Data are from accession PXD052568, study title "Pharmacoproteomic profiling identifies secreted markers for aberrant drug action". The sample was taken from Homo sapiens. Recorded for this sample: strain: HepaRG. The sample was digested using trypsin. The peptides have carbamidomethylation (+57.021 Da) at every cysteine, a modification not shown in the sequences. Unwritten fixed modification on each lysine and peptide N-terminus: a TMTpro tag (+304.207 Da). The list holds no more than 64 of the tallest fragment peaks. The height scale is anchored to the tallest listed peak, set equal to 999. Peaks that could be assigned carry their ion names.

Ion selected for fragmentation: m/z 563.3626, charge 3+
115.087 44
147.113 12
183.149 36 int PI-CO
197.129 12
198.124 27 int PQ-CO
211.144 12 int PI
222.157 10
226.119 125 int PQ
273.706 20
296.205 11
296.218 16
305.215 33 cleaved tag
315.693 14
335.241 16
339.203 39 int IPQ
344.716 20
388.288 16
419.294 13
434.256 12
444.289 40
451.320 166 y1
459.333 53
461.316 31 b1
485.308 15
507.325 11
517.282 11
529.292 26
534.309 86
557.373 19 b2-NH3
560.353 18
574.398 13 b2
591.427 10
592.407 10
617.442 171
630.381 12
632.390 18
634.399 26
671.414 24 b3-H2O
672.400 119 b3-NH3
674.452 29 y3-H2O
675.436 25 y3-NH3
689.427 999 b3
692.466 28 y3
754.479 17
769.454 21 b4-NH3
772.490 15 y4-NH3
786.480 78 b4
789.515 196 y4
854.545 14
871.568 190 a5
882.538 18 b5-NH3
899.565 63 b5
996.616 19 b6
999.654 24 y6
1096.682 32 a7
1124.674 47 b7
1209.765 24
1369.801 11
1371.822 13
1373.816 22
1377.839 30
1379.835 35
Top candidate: RLDPIPQLK
How sure: firm
Also possible: -
Modified residues: only the fixed ones; Formula: C65[13C]14H136N16[15N]4O19; Bond coverage: 8 of 8; Organism: Homo sapiens; Observed mass: 1687.066 Da; Residues the ladder does not order: none